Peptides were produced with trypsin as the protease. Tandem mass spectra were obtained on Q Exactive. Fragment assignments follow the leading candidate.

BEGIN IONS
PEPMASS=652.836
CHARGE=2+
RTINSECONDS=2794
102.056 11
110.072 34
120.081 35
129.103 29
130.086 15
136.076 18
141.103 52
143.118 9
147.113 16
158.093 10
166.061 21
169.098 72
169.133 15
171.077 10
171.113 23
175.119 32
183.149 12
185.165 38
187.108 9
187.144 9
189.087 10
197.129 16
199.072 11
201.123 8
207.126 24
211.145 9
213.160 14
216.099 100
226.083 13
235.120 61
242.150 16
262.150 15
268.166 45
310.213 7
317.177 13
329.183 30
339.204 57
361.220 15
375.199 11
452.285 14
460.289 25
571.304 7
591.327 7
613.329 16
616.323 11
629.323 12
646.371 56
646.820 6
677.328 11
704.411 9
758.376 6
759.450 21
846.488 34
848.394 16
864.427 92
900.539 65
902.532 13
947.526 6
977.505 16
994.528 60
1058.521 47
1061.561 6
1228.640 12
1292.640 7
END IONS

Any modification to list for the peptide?
No, nothing to report.

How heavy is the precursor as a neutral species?
First m/z − 1.00728, then × 2: 1303.657 Da.

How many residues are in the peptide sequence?
11 residues long.

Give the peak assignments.
175.119: y1 +R, 262.150: y2 +S, 361.220: y3 +V, 460.289: y4 +V, 646.371: y5 +W, 759.450: y6 +I, 846.488: y7 +S, 947.526: y8 +T, 1061.561: y9 +N, 158.093: y1-NH3, 226.083: b2-H2O, 102.056: a1, 216.099: a2

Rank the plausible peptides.
ENNTSIWVVSR
Estimated confidence: 0.99